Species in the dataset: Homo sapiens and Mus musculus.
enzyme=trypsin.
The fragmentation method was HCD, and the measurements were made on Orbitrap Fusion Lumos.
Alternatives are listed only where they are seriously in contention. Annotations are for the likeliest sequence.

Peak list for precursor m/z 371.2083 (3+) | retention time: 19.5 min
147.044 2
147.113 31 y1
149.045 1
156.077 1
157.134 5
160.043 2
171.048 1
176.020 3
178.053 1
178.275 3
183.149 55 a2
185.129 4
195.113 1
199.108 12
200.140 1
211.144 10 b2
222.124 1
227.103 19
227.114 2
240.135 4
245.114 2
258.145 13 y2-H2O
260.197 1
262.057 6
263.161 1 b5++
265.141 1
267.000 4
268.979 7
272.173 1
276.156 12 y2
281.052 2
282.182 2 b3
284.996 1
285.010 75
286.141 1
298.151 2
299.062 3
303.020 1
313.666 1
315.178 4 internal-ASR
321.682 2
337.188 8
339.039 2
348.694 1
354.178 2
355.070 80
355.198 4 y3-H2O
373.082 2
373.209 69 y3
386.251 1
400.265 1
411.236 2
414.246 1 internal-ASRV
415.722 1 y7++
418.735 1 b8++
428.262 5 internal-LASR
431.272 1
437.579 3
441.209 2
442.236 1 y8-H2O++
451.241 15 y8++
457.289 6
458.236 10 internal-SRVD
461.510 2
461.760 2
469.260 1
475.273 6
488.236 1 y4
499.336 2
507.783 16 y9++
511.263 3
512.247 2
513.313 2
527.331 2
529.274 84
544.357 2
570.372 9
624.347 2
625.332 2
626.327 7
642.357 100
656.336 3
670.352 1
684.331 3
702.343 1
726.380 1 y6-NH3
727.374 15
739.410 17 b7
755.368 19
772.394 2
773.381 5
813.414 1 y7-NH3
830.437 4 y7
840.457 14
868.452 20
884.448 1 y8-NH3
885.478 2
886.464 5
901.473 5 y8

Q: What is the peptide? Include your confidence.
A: PLASRVDPEK (99%)

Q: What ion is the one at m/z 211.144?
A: m/z 211.144 is labelled b2, which refers to the first 2 residues (PL), charge 1+.

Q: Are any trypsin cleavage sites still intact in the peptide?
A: Missed cleavage count: 1; located after R5.